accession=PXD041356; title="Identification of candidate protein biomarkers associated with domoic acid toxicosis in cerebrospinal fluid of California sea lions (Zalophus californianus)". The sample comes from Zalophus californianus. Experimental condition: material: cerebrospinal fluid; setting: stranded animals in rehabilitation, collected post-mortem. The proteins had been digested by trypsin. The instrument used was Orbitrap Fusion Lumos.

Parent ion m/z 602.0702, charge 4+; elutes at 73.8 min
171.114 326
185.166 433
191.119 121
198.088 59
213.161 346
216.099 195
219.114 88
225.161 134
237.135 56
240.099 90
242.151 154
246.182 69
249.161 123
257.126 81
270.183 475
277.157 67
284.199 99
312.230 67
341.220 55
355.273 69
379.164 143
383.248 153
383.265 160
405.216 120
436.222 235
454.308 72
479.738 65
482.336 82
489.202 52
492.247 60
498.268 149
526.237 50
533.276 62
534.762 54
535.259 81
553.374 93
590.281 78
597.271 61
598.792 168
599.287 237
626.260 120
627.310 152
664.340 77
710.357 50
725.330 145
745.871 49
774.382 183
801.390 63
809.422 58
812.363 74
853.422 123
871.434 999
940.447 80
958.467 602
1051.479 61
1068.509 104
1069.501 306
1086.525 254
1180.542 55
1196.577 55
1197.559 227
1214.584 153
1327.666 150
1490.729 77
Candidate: GLVLVAFSQYLQQSPFEDHVK
Chance of being right: 99%
Mods: none
Chemical formula: C112H169N27O32
Calculated monoisotopic mass: 2404.2427 Da
Share of listed intensity explained: 91%
Cleavages seen: 17 of 20
Fragment annotation:
mz,ion
246.182,y2
383.248,y3
498.268,y4
627.310,y5
774.382,y6
871.434,y7
436.222,y7++
958.467,y8
479.738,y8++
1086.525,y9
1214.584,y10
1327.666,y11
664.340,y11++
1490.729,y12
745.871,y12++
853.422,y14++
171.114,b2
270.183,b3
383.265,b4
482.336,b5
553.374,b6
940.447,y8-H2O
1068.509,y9-H2O
1069.501,y9-NH3
534.762,y9-H2O++
535.259,y9-NH3++
1196.577,y10-H2O
1197.559,y10-NH3
598.792,y10-H2O++
599.287,y10-NH3++
801.390,y13-NH3++
355.273,a4
185.166,int. LV-CO
191.119,int. AF-CO
198.088,int. SQ-H2O
213.161,int. LV
216.099,int. SQ
219.114,int. AF
237.135,int. HV
242.151,int. LQ
249.161,int. YL-CO
257.126,int. QQ
277.157,int. YL
284.199,int. LVA
312.230,int. VLV
379.164,int. SQY
405.216,int. QYL
489.202,int. PFED
492.247,int. SQYL
533.276,int. QYLQ
626.260,int. PFEDH
725.330,int. PFEDHV